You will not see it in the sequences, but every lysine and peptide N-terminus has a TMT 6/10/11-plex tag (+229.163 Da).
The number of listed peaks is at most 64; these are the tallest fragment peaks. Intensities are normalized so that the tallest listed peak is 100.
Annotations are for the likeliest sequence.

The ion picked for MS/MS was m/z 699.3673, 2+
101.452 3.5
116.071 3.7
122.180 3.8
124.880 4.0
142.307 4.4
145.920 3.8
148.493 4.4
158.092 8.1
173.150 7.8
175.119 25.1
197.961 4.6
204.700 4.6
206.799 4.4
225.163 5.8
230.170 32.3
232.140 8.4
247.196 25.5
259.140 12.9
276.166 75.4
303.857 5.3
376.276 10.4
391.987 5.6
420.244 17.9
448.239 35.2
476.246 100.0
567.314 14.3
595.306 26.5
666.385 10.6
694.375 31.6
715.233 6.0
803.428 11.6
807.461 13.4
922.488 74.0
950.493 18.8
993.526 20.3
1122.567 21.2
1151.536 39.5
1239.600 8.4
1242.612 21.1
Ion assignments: 175.119: y1, 276.166: y2, 476.246: y4, 803.428: y7, 950.493: y8, 448.239: b1, 595.306: b2, 694.375: b3, 807.461: b4, 922.488: b5, 993.526: b6, 1122.567: b7, 158.092: y1-17, 259.140: y2-17, 420.244: a1, 567.314: a2, 666.385: a3, 230.170: tag ion
Matches: {"W[+31.9898]FVLDAETR": "probable"}
Modified residues: dioxidation on W1; Calculated monoisotopic mass: 1396.7190 Da; Precursor mass error: +0.8 ppm; Explained intensity: 75%; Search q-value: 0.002; Protein: Echinoderm microtubule-associated protein-like 4 (EML4, A0A8C0TUU9); Position in protein: 682-690

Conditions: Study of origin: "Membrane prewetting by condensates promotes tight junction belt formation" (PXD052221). Organism: Canis lupus familiaris. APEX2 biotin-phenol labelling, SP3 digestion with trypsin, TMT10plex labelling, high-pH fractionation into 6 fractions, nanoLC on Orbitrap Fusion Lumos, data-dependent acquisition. The sample: strain: MDCK-II. Cleaved with trypsin. The mass spectrometer used for acquisition was Orbitrap Fusion Lumos.